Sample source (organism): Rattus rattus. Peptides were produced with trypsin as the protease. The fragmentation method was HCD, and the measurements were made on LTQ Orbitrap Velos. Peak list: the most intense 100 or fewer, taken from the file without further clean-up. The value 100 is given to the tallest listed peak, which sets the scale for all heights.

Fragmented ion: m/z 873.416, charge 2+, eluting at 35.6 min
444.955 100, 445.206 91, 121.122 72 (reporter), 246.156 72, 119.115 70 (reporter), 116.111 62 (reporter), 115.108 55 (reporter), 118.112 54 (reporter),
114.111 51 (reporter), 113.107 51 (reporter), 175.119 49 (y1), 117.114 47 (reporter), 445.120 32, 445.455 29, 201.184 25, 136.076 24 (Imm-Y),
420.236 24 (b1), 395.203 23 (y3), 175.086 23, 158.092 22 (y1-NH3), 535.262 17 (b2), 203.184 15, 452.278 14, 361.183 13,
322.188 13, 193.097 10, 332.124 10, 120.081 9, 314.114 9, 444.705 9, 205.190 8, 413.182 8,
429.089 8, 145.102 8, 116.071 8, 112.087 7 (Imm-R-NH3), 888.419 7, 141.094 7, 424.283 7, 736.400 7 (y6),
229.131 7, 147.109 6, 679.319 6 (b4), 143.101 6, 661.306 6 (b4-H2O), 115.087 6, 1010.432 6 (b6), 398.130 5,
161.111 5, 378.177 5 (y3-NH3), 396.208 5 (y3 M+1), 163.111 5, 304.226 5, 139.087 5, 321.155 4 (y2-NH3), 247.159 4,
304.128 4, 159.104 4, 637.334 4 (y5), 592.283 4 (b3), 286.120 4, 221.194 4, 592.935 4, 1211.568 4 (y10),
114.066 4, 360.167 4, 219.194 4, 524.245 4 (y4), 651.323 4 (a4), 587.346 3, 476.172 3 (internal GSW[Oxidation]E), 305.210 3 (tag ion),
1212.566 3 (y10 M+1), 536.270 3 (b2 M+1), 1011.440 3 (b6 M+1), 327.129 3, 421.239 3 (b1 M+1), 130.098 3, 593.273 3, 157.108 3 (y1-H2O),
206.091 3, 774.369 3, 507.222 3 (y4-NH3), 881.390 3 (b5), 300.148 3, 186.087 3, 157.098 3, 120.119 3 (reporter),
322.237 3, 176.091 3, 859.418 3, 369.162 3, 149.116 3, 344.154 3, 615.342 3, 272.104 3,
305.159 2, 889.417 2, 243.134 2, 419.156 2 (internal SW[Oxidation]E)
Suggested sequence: [iTRAQ8plex]-DDGSW[Oxidation]EVIEGYR
Certainty: 90%
Other candidates: -
Elemental formula: C69[13C]7H112N19[15N]O27
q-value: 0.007
Measured neutral mass: 1744.817 Da
Residues whose order the peaks leave open: G10-Y11